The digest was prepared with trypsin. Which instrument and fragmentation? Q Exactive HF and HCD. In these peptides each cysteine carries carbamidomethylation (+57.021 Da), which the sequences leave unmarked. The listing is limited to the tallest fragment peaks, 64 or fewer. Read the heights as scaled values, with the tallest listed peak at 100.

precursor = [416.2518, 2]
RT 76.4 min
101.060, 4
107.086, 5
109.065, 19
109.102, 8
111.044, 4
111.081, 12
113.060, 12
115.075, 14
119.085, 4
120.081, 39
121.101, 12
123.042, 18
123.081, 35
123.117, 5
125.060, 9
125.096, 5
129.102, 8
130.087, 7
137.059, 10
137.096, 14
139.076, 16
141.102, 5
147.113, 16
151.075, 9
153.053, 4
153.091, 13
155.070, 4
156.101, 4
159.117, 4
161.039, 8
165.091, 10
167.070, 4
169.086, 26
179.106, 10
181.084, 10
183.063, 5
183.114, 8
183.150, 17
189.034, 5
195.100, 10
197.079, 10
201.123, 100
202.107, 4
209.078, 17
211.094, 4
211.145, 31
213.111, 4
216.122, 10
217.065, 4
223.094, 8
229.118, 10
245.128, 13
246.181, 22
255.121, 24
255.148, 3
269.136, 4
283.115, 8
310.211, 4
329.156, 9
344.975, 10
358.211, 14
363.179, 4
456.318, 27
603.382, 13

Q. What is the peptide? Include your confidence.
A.
  DLFPLVK (highly likely)

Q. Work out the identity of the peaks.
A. y1 = 147.113 | y2 = 246.181 | y4 = 456.318 | y5 = 603.382 | b2 = 229.118 | y1-H2O = 129.102 | y1-NH3 = 130.087 | a2 = 201.123 | PLV internal = 310.211 | LFP internal = 358.211 | imm. F = 120.081

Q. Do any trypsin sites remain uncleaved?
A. No missed sites.